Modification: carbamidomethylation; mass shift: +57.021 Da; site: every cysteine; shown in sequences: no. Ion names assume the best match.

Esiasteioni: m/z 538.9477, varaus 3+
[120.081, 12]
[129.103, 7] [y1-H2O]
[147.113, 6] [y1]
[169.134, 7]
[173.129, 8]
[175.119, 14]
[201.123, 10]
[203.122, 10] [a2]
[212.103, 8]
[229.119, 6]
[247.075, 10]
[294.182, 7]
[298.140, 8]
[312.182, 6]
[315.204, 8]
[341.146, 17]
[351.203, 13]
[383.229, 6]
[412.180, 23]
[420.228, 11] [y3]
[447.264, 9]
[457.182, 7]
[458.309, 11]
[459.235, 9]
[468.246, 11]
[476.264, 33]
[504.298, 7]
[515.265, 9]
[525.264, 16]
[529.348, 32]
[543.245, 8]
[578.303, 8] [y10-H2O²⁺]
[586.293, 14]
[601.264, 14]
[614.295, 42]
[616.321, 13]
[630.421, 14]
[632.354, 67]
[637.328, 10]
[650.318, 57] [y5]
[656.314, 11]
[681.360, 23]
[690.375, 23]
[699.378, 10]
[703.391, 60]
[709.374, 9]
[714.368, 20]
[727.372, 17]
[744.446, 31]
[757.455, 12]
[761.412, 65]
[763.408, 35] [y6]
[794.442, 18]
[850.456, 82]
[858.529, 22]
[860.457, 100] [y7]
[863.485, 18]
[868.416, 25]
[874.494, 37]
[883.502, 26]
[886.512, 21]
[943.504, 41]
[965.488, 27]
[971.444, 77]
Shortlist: {"MVPNEALPLTECLK": 0.90}
PTMs: only the fixed ones
Elemental formula: C70H119N17O22S2
Error: +3.4 ppm
Matched intensity: 17%
Neutral mass: 1613.821 Da
Residues whose order the peaks leave open: M1-L7, T10-E11, C12-L13

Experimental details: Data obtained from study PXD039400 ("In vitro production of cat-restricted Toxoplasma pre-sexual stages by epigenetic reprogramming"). Species listed for the study: Homo sapiens and Toxoplasma gondii RH. Sample conditions: strain: RH AP2XII-1 mAID / AP2XI-2 mAID; material: infected human foreskin fibroblast cells; genotype: AP2XII-1 and AP2XI-2 conditional double knockdown (auxin-inducible degron); treatment: indole-3-acetic acid (AP2 depletion); time: 48 h; medium: DMEM with 10% fetal bovine serum. The peptides come from proteins digested with trypsin. Tandem mass spectra were obtained on Q Exactive HF.